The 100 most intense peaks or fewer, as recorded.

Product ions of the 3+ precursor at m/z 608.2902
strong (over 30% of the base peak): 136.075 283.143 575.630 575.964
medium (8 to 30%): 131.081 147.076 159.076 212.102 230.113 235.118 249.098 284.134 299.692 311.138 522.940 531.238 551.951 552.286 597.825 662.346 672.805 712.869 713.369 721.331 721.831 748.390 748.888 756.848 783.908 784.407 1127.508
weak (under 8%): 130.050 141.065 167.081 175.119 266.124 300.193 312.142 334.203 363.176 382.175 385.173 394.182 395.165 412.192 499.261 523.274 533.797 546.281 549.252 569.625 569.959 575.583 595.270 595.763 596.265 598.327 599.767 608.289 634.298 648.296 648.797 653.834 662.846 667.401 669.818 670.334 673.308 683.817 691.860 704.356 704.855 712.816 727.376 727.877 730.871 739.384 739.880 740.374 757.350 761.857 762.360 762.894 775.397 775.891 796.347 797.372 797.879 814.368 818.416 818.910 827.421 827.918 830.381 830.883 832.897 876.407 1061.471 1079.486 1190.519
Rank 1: ASAATEQRNES(ph)PGRIR (confident, 98%)
PTMs: phosphorylation on S11
Monoisotopic mass: 1821.8483 Da
Precursor mass error: +0.3 ppm
Intensity explained: 53%
Backbone bonds with an ion: 7 of 15
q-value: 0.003
Stretches of unproven order: T5-E6, Q7-S11, P12-I15
Peak assignments:
  175.119 y1
  299.692 y5 2+
  761.857 y12 2+
  797.372 y13 2+
  832.897 y14 2+
  876.407 y15 2+
  159.076 b2
  230.113 b3
  531.238 b6
  667.401 y6-H3PO4
  334.203 y6-H3PO4 2+
  533.797 y9-H3PO4 2+
  597.825 y10-H3PO4 2+
  662.346 y11-H3PO4 2+
  712.869 y12-H3PO4 2+
  748.390 y13-H3PO4 2+
  783.908 y14-H3PO4 2+
  827.421 y15-H3PO4 2+
  141.065 b2-H2O
  212.102 b3-H2O
  283.143 b4-H2O
  1127.508 b11-H3PO4
  131.081 a2
  575.630 precursor-H3PO4 3+
  608.289 precursor 3+
  300.193 y5 2+ isotope
  575.964 precursor-H3PO4 3+ isotope
  598.327 y10-H3PO4 2+ isotope
  662.846 y11-H3PO4 2+ isotope
  713.369 y12-H3PO4 2+ isotope
  748.888 y13-H3PO4 2+ isotope
  762.360 y12 2+ isotope
  784.407 y14-H3PO4 2+ isotope
  797.879 y13 2+ isotope
  827.918 y15-H3PO4 2+ isotope

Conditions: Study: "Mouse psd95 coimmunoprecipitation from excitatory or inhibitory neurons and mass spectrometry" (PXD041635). Derived from Mus musculus. The sample: genotype: PSD95-GFP knock-in, Cre in vGAT inhibitory neurons; neuron type: inhibitory; extract: GFP nanobody pull-down of PSD95 complexes. The sample was digested using trypsin. Which instrument and fragmentation? LTQ and HCD.